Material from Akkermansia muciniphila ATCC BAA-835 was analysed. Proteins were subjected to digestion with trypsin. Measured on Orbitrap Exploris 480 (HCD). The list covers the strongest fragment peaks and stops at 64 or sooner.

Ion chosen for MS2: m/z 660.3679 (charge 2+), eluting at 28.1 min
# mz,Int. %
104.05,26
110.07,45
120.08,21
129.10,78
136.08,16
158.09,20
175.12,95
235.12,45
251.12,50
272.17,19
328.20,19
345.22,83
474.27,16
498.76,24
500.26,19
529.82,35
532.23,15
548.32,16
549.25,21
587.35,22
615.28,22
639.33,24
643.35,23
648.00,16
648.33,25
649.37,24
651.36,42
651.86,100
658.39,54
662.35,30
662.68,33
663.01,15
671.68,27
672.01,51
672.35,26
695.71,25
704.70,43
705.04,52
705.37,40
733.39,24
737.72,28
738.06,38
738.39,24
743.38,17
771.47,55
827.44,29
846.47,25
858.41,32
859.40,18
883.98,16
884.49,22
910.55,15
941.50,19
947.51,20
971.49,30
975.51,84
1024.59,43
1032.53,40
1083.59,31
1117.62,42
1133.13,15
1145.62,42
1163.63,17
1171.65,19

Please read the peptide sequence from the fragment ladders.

The precursor is at m/z 660.3679, its charge is 2+, and its neutral mass is 1318.721 Da.

y series read C-terminus first; origin at water plus a proton (19.018):
y1 175.12: +156.10 = R
y3 345.22: +170.10 = possibly A + V, or G + L/I
y4 474.27: +129.05 = E
y5 587.35: +113.08 = L/I
y6 658.39: +71.04 = A
y7 771.47: +113.08 = L/I
Remainder from the last y ion to MH+: 548.26 = a gap (residues unknown)

b series (read from the N-terminus; start 1.007, a proton):
b? 662.35: +661.34 = a gap (residues unknown)
b? 733.39: +71.04 = A
b? 846.47: +113.08 = L/I
b? 975.51: +129.04 = E
b? 1032.53: +57.02 = G
b? 1145.62: +113.09 = L/I
Taking water and the last b ion from MH+ leaves 156.10 = R

That gives [548.26 Da]LALEGLR; these steps do not settle the rest. Mass does not tell L from I, so L stands for either.

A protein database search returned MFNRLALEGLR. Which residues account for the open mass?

Gap 548.26 -> MFNR (548.253)
Peptide mass: 1318.718 Da (calculated).

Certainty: near certain, 99%
Fragment matches: immonium M at 104.05, immonium F at 120.08, y1-NH3 at 158.09, y1 at 175.12, a2 at 251.12, y3-NH3 at 328.20, y3 at 345.22, y4 at 474.27, b4-NH3 at 532.23, y5 at 587.35, p-H2O++ at 651.36, p-NH3++ at 651.86, y6 at 658.39, b5 at 662.35, b6 at 733.39, y7 at 771.47, b7 at 846.47, y8-NH3 at 910.55, a8 at 947.51, b8 at 975.51, y9-NH3 at 1024.59, b9 at 1032.53, a10 at 1117.62, b10 at 1145.62, y10-NH3 at 1171.65